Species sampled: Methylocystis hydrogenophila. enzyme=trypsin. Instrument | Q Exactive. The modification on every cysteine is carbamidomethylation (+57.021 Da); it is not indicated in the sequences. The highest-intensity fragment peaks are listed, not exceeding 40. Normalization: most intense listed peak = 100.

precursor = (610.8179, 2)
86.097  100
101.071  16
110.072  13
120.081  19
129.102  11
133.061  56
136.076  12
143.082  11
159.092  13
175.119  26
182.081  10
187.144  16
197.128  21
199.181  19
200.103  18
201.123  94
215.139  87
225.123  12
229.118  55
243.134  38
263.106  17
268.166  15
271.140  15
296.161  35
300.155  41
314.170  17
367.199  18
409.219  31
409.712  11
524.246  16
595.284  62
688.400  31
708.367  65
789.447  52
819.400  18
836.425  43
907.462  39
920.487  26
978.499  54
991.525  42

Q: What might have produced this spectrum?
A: ELAAQIADSFR (confidence 99%)

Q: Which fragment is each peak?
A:
ion	m/z
imm(L/I)	86.097
a2	215.139
y6	708.367
y5	595.284
y9	978.499
y7	836.425
IAD internal	300.155
y8	907.462
b2	243.134
b3-H2O	296.161
y3	409.219
y1	175.119
imm(F)	120.081
b4-H2O	367.199
y7-NH3	819.400
AQ internal	200.103
b3	314.170
imm(Q)	101.071
y4	524.246
AAQ internal	271.140
b2-H2O	225.123
y7-H2O^2	409.712
AA internal	143.082

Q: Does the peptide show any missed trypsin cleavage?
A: No missed sites.

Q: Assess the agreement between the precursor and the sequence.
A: The theoretical value, m/z 610.8171, yields a relative error of +1.3 ppm.

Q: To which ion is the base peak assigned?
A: The ion imm(L/I) accounts for m/z 86.097: the immonium ion of leucine or isoleucine.